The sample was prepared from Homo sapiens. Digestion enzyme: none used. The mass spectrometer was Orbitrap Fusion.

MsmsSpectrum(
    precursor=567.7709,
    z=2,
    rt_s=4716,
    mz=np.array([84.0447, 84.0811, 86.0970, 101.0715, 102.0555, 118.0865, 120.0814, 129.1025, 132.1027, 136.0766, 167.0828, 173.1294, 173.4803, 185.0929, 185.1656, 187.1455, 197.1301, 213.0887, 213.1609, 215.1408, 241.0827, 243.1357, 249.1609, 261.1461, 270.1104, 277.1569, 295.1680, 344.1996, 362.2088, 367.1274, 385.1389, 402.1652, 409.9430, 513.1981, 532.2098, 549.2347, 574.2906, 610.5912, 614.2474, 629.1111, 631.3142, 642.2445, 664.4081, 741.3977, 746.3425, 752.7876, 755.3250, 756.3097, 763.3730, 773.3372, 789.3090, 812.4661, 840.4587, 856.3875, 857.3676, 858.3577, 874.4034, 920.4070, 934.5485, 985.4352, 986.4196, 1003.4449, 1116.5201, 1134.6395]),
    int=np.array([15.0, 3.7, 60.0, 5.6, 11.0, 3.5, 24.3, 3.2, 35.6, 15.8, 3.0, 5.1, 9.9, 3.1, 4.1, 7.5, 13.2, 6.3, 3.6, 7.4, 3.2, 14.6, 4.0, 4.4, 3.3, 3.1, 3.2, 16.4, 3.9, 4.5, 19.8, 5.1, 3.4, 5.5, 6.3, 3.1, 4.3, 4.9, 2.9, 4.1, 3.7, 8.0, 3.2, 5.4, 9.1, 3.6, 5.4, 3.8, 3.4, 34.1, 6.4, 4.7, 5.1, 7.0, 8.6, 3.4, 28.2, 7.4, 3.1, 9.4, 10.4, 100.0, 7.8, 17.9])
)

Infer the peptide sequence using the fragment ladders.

The precursor appears at m/z 567.7709 with charge 2+; its neutral mass is 1133.527 Da.

y series from the C-terminal end, starting value H2O + H+ (19.018):
y1 132.1027: +113.0849 = L/I
y2 261.1461: +129.0434 = E
y 773.3372: +512.1911 = an open gap
y 920.4070: +147.0698 = F
Taking the last y ion from MH+ leaves 214.13 = tentatively L/I + T, order unknown

Starting from a proton (1.007), the b series reads from the N-terminus:
b2 215.1408: +214.1335 = tentatively L/I + T, order unknown
b3 362.2088: +147.0680 = F
b5 574.2906: +212.0818 = tentatively D + P, order unknown
b6 631.3142: +57.0236 = G
b7 746.3425: +115.0283 = D
b8 874.4034: +128.0609 = Q
b9 1003.4449: +129.0415 = E
Delta mass, final b ion to full peptide (MH+ minus water): 113.08 = L/I

What the steps support is [214.1335]F[212.0818]GDQEL; they leave the rest open. Any L could be I.

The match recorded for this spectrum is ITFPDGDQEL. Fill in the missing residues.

Gap 214.1335 -> IT (214.132)
Gap 212.0818 -> PD (212.080)
The whole peptide comes to 1133.524 Da, against 1133.527 measured.

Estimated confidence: 99%
Annotated peaks: 84.0447 (immonium E-H2O), 86.0970 (immonium L/I), 101.0715 (immonium Q), 102.0555 (immonium E), 120.0814 (immonium F), 132.1027 (y1), 185.0929 (int. PD-CO), 187.1455 (a2), 197.1301 (b2-H2O), 213.0887 (int. PD), 215.1408 (b2), 243.1357 (y2-H2O), 261.1461 (y2), 270.1104 (int. PDG), 344.1996 (b3-H2O), 362.2088 (b3), 385.1389 (int. PDGD), 513.1981 (int. PDGDQ), 574.2906 (b5), 631.3142 (b6), 642.2445 (int. PDGDQE), 746.3425 (b7), 755.3250 (y7-H2O), 756.3097 (y7-NH3), 773.3372 (y7), 856.3875 (b8-H2O), 857.3676 (b8-NH3), 874.4034 (b8), 920.4070 (y8), 985.4352 (b9-H2O), 986.4196 (b9-NH3), 1003.4449 (b9)